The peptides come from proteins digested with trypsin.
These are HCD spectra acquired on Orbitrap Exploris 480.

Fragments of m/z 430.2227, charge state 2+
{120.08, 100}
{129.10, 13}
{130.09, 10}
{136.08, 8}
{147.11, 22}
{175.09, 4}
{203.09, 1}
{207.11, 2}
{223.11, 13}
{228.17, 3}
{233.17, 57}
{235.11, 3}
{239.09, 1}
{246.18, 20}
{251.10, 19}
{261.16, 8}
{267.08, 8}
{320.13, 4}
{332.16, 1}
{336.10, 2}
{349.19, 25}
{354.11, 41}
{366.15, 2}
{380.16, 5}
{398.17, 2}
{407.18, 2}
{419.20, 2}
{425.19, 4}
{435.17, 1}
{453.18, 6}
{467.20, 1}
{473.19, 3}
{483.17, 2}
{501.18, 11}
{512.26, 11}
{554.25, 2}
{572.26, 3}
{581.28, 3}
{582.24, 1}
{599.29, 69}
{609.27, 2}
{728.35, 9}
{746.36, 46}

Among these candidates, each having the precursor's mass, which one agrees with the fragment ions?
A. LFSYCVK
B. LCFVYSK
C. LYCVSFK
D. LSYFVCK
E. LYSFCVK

LFSYCVK, choice A. Per candidate, the matched b and y ions number 7 for A, 2 for B, 3 for C, 3 for D and 4 for E.

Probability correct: 0.99
Ion assignments: 120.08 [imm(F)], 129.10 [y1-H2O], 130.09 [y1-NH3], 136.08 [imm(Y)], 147.11 [y1], 175.09 [CV-CO internal], 203.09 [CV internal], 207.11 [FS-CO internal], 223.11 [SY-CO internal], 228.17 [y2-H2O], 233.17 [a2], 235.11 [FS internal], 239.09 [YC-CO internal], 246.18 [y2], 251.10 [SY internal], 261.16 [b2], 267.08 [YC internal], 332.16 [y3-NH3], 336.10 [SYC-H2O internal], 349.19 [y3], 354.11 [SYC internal], 366.15 [YCV internal], 380.16 [FSY-H2O internal], 398.17 [FSY internal], 453.18 [SYCV internal], 501.18 [FSYC internal], 512.26 [y4], 581.28 [y5-H2O], 599.29 [y5], 728.35 [y6-H2O], 746.36 [y6]